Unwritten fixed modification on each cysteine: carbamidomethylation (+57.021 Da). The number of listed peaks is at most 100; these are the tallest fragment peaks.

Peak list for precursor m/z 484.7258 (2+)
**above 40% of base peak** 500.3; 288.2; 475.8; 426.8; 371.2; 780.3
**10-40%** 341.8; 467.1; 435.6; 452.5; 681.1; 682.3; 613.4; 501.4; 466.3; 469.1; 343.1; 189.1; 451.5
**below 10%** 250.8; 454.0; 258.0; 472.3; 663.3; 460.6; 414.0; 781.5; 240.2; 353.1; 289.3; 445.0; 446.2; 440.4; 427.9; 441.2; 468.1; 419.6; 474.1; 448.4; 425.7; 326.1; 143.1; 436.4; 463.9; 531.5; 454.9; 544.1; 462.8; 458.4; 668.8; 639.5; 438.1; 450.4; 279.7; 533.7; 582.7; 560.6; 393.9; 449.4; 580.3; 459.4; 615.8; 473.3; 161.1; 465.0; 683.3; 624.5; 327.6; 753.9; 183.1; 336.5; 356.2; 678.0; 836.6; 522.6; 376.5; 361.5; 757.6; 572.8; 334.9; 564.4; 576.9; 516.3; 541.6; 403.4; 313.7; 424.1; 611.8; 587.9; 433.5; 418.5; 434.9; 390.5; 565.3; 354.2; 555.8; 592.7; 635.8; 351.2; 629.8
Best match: STS(ph)LPDLR (high, 99%)
Modifications: phosphorylation on S3
Molecular formula: C37H66N11O17P
Calculated mass: 967.4376 Da
Precursor mass error: -0.5 ppm
Bond coverage: 4 of 7
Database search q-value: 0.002
Neutral mass: 967.437 Da
Residues whose order the peaks leave open: S1-T2, P5-D6, L7-R8
Peak assignments:
- 288.2: y2
- 500.3: y4
- 250.8: y4++
- 613.4: y5
- 780.3: y6
- 189.1: b2
- 356.2: b3
- 469.1: b4
- 682.3: y6-H3PO4
- 341.8: y6-H3PO4++
- 258.0: b3-H3PO4
- 371.2: b4-H3PO4
- 663.3: b6-H2O
- 161.1: a2
- 435.6: prec-H3PO4++
- 475.8: prec-H2O++
- 501.4: y4 M+1
- 683.3: y6-H3PO4 M+1
- 781.5: y6 M+1

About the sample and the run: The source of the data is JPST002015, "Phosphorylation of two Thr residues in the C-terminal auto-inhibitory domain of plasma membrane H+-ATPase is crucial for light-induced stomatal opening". The biological source of the sample is Arabidopsis thaliana. Guard cell protoplasts stopped with TCA; urea lysis, reduction/alkylation, Lys-C/trypsin digestion, phosphopeptide enrichment by HAMMOC (lactic acid-modified titania); nanoLC-MS/MS on C18, LTQ-Orbitrap, DDA top-10. Recorded for this sample: material: guard cell protoplasts; extract: phosphopeptides (HAMMOC enrichment). The digesting enzyme was trypsin. These spectra were measured on LTQ Orbitrap. Fragment tolerance: 0.5 m/z.